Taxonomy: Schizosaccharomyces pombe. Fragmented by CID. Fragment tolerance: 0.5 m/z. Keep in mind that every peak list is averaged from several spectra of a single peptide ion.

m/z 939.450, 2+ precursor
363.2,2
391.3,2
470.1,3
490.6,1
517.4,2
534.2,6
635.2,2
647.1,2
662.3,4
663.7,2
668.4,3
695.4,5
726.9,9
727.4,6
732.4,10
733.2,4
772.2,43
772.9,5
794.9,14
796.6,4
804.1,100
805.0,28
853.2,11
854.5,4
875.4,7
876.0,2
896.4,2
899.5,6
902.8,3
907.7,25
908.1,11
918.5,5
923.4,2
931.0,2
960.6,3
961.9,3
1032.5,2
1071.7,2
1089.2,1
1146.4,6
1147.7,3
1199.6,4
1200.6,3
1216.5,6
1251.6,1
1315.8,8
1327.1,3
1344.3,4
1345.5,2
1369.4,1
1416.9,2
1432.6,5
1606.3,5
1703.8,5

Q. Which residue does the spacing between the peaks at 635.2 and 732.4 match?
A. The gap comes to 97.2. The residue that fits is proline (P), residue mass 97.1.

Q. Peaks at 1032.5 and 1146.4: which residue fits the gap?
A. The interval measures 113.9 and matches asparagine (N), residue mass 114.0.

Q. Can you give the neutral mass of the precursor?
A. Mass (neutral) 1876.885 Da, computed as (m/z − 1.00728) × 2.

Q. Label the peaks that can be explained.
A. 534.2 is y4 | 635.2 is y5 | 732.4 is y6 | 1216.5 is y11 | 1315.8 is y12 | 726.9 is y13 2+ | 804.1 is y15 2+ | 853.2 is y16 2+ | 662.3 is b7 | 918.5 is b9 | 1032.5 is b11 | 1146.4 is b12 | 1703.8 is b17 | 1199.6 is y11-NH3 | 772.2 is b8-H2O | 794.9 is b16 2+ or y15-H2O 2+ | 1200.6 is y11-NH3 isotope

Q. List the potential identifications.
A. TAVPGHVQQGGNPTPM(+15.99)DR
Assignment confidence: 99%

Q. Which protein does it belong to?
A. ATP-dependent 6-phosphofructokinase (pfk1, O42938), residues 844 to 861.